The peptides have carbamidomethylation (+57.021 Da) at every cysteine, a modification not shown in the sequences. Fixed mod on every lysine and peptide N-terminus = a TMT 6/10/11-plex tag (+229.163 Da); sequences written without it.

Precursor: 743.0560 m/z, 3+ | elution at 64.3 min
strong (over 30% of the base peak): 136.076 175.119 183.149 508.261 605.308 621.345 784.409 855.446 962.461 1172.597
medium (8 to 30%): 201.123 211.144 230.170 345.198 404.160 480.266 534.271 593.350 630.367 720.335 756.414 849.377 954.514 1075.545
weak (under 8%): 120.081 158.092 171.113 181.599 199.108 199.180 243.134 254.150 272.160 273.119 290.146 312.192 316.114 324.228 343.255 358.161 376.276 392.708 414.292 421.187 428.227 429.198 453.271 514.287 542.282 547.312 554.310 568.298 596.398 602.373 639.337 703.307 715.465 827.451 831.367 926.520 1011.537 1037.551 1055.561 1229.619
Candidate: DYIYAVTPLLEDALMDR (99%)
Formula: C98[13C]4H160N21[15N]O31S
Theoretical neutral mass: 2226.1445 Da
Mass error: +0.7 ppm
Share of listed intensity explained: 91%
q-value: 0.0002
Taxon: Rattus norvegicus
Neutral mass: 2226.146 Da
Annotated peaks: 136.076: immonium Y | 158.092: y1-NH3 | 171.113: internal AV | 175.119: y1 | 183.149: internal PL-CO | 199.108: internal TP | 201.123: internal VT | 211.144: internal PL | 230.170: whole tag | 243.134: internal LE | 254.150: internal AVT-H2O | 272.160: internal AVT | 273.119: y2-NH3 | 290.146: y2 | 312.192: internal TPL | 316.114: internal EDA | 324.228: internal PLL | 345.198: b1 | 358.161: internal LED | 404.160: y3-NH3 | 421.187: y3 | 429.198: internal LEDA | 453.271: internal PLLE | 480.266: a2 | 508.261: b2 | 534.271: y4 | 568.298: internal PLLED | 593.350: a3 | 605.308: y5 | 621.345: b3 | 639.337: internal PLLEDA | 703.307: y6-NH3 | 720.335: y6 | 756.414: a4 | 784.409: b4 | 827.451: a5 | 831.367: y7-H2O | 849.377: y7 | 855.446: b5 | 926.520: a6 | 954.514: b6 | 962.461: y8 | 1037.551: b7-H2O | 1055.561: b7 | 1075.545: y9 | 1172.597: y10

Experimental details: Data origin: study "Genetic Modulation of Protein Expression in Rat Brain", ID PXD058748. The sample originates from Rattus norvegicus. Proteins were digested with trypsin. The instrument was Orbitrap Fusion, and the fragmentation method was HCD.